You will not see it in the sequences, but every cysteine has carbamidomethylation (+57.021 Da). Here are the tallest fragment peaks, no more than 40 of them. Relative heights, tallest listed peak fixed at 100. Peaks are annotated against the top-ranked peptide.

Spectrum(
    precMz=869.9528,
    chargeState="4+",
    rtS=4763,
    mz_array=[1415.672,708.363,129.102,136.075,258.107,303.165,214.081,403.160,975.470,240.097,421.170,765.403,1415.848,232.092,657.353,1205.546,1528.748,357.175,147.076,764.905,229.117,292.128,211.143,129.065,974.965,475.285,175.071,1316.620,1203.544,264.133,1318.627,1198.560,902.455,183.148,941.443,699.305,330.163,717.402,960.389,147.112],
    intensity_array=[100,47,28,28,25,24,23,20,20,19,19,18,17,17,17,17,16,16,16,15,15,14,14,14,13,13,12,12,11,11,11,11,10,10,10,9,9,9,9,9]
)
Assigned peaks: 147.112 (y1) | 475.285 (y4) | 708.363 (y12(2+)) | 175.071 (b2) | 232.092 (b3) | 764.905 (b15(2+)) | 129.102 (y1-H2O) | 330.163 (y3-NH3) | 214.081 (b3-H2O) | 147.076 (a2) | 357.175 (internal VEQ) | 403.160 (internal EQY-H2O) | 421.170 (internal EQY) | 136.075 (imm(Y)) | 765.403 (b15(2+)+i)
Leading candidate: SSGVENALTKSELLVEQYLPLTEEELEKEAK
Match confidence: about even
Observed mass: 3475.782 Da

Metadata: Source organism: Homo sapiens. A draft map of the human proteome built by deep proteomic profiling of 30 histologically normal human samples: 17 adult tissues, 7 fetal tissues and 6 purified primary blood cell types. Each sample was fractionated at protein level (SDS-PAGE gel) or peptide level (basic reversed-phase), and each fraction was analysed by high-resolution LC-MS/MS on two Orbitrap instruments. Sample details: clinical group: histologically normal; time: fetal; material: liver; extract: basic reversed-phase peptide fractionation; method: basic reversed-phase fractionation, LTQ Orbitrap Elite; fraction: 14. Fragmentation used: HCD.